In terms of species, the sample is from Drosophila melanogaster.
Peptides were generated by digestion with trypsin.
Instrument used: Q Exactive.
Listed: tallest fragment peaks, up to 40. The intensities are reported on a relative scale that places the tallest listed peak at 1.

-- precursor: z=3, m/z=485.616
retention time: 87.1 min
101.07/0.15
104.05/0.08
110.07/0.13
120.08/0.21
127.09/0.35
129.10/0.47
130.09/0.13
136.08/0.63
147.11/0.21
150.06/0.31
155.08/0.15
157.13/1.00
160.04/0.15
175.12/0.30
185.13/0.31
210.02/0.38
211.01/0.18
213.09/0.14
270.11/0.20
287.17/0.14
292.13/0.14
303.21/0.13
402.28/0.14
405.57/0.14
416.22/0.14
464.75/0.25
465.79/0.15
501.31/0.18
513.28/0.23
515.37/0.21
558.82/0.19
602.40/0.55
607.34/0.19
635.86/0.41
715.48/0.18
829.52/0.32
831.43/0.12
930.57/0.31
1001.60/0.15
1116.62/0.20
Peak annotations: 127.09 is int GP-CO, 155.08 is int GP, 157.13 is a2, 175.12 is y1, 185.13 is b2, 213.09 is int PD, 270.11 is int GPD, 303.21 is y2, 402.28 is y3, 465.79 is y8(2+), 501.31 is y9(2+), 515.37 is y4, 558.82 is y10(2+), 602.40 is y5, 607.34 is y11(2+), 635.86 is y12(2+), 715.48 is y6, 829.52 is y7, 930.57 is y8, 1001.60 is y9, 1116.62 is y10
Peptide: ALGPDATNLSLVKR - 99%
PTMs: none | Monoisotopic mass: 1453.8253 Da | Intensity explained: 58% | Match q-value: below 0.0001 | Precursor neutral mass: 1453.826 Da